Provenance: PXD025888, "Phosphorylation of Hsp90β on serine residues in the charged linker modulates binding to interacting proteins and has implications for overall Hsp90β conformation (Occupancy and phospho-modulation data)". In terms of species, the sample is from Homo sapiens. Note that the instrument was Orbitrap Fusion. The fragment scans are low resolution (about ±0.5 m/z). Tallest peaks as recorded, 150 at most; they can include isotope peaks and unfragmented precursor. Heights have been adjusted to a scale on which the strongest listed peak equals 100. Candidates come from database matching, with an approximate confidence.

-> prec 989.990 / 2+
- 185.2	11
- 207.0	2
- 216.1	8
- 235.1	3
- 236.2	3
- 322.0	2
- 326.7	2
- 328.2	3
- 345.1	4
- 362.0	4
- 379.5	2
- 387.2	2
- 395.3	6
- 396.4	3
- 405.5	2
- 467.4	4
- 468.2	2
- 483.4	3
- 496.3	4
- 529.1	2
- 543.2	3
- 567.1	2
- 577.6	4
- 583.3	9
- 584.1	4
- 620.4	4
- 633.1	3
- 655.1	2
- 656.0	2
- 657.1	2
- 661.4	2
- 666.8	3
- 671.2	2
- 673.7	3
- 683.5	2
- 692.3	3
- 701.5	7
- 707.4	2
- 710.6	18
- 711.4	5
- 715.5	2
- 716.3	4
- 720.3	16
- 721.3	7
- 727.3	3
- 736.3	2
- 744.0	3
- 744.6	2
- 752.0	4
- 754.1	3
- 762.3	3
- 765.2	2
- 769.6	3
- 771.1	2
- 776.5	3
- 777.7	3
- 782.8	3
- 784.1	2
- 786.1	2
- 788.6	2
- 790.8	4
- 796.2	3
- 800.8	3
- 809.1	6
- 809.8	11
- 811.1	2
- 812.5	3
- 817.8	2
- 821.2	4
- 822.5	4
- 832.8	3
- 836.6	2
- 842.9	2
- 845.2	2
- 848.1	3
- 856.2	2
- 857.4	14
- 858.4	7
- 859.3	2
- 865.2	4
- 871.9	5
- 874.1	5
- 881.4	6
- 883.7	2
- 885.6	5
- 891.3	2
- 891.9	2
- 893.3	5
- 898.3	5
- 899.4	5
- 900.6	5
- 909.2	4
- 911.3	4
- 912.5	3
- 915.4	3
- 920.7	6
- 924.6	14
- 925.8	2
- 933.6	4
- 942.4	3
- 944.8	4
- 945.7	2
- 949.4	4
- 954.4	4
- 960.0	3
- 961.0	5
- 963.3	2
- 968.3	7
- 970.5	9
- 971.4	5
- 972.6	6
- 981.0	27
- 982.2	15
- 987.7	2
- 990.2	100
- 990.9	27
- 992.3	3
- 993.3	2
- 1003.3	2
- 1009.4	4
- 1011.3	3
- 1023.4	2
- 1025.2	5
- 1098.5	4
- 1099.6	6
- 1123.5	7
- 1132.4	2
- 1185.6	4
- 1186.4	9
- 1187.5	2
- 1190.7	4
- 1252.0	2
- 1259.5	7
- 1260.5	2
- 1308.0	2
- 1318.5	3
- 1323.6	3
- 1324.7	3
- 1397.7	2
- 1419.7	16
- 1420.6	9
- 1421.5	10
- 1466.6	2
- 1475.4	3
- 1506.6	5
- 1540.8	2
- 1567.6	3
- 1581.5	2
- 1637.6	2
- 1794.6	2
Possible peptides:
- TNEQSPHSQIHHSTPIR[Label:13C(6)15N(4)], 0.99
Chemical formula: C76[13C]6H129N25[15N]4O28
Bond coverage: 13 of 16
Organism: Homo sapiens
Stretches of unproven order: T1-N2, P6-H7, P15-I16
What each peak is:
| m/z | ion |
|---|---|
| 981.0 | p-H2O++ |
| 710.6 | y12++ |
| 720.3 | y6 |
| 1419.7 | y12 |
| 857.4 | y7 |
| 185.2 | y1 |
| 1420.6 | y12 isotope |
| 970.5 | y8 |
| 583.3 | y5 |
| 216.1 | b2 |
| 1259.5 | b11 |
| 721.3 | y6 isotope |
| 858.4 | y7 isotope |
| 881.4 | b8 |
| 395.3 | y3 |
| 971.4 | y8 isotope |
| 1506.6 | y13 |
| 1185.6 | y10 |
| 1009.4 | b9 |
| 345.1 | b3 |
| 584.1 | y5 isotope |
| 496.3 | y4 |
| 1098.5 | y9 |
| 543.2 | b5-NH3 |
| 754.1 | y13++ |
| 1567.6 | b14-NH3 |
| 1260.5 | b11 isotope |
| 1466.6 | b13-NH3 |